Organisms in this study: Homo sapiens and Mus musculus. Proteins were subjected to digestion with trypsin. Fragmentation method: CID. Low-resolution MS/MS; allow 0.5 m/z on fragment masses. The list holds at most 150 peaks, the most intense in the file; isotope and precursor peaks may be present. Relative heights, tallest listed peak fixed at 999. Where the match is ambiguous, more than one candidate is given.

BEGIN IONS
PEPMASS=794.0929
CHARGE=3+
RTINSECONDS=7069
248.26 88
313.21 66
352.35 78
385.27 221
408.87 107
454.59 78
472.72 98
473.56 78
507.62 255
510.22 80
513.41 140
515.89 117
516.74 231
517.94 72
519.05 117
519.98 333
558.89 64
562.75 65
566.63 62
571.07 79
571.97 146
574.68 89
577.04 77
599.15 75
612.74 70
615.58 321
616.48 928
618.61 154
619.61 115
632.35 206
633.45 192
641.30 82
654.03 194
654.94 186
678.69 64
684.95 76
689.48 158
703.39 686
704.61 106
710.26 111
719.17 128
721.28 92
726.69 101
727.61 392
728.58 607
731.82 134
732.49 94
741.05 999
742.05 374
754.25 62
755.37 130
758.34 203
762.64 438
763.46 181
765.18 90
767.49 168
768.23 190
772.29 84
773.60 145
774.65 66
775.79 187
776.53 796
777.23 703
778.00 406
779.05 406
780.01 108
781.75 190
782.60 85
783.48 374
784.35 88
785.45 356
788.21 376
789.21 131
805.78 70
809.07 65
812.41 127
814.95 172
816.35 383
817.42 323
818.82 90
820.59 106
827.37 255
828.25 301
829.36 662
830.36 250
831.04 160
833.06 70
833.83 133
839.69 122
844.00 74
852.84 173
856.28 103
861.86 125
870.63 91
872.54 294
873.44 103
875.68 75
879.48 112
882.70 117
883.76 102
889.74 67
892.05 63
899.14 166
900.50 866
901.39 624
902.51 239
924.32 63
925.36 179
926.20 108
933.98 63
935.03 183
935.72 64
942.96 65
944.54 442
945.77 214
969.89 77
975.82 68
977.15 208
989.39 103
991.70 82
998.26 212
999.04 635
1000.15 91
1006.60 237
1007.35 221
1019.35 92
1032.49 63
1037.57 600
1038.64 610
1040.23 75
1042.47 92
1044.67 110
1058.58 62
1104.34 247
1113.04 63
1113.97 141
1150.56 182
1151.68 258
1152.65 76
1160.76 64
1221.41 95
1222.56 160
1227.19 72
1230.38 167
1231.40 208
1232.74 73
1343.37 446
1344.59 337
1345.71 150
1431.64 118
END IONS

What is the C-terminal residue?
R = arginine.

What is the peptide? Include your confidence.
{"(tmt)-AAMEALQSQALHATSQQPLR": "high"}

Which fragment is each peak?
y3 at 385.27; y4 at 513.41; y5 at 641.30; y6 at 728.58; y7 at 829.36; y8 at 900.50; y9 at 1037.57; y10 at 1150.56; y13(2+) at 719.17; y15(2+) at 839.69; b4 at 632.35; b5 at 703.39; b6 at 816.35; b7 at 944.54; b12(2+) at 741.05; b13(2+) at 776.53; b15(2+) at 870.63; y7-NH3 at 812.41; precursor-H2O(3+) at 788.21; y7 M+1 at 830.36; y8 M+1 at 901.39

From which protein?
Septin-8 (Septin8, Q8CHH9, Mus musculus), residues 403 to 422.

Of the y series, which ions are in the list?
y3, y4, y5, y6, y7, y8, y9, y10, y13 and y15.

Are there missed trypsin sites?
Zero missed sites.